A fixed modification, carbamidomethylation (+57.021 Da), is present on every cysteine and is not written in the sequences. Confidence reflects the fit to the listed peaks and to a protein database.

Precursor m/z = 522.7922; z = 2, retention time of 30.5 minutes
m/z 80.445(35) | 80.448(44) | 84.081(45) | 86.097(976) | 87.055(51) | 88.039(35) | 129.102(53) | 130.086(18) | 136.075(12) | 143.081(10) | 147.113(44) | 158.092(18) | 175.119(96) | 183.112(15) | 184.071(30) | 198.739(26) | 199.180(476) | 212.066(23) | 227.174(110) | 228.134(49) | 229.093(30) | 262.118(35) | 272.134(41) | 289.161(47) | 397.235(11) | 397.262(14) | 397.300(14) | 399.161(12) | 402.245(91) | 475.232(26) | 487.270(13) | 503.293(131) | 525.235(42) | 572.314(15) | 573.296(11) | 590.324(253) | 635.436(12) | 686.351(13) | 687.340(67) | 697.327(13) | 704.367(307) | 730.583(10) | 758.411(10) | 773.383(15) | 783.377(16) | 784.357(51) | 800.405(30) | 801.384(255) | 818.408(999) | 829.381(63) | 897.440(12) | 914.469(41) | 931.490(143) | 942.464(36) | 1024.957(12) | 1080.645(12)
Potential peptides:
1. LLNNSTLNR (prob. 0.99)
Chemical formula: C43H77N15O15
Calculated monoisotopic mass: 1043.5724 Da
Bonds covered: 8 of 8
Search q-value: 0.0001
Protein's organism: Schistosoma mansoni
Measured neutral mass: 1043.570 Da
Marked peaks: y(7)+ 818.408, immonium L/I 86.097, a(2)+ 199.180, y(6)+ 704.367, y(7)-NH3+ 801.384, y(5)+ 590.324, y(8)+ 931.490, y(4)+ 503.293, b(2)+ 227.174, y(1)+ 175.119, y(3)+ 402.245, y(6)-NH3+ 687.340, immonium N 87.055, internal-LN 228.134, y(2)+ 289.161, y(8)-NH3+ 914.469, y(2)-NH3+ 272.134, y(7)-H2O+ 800.405, internal-NN 229.093, y(1)-NH3+ 158.092, y(5)-H2O+ 572.314, y(6)-H2O+ 686.351, y(5)-NH3+ 573.296

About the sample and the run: This sample is of Schistosoma mansoni origin. Digestion was done with trypsin. Acquisition instrument: Q Exactive HF.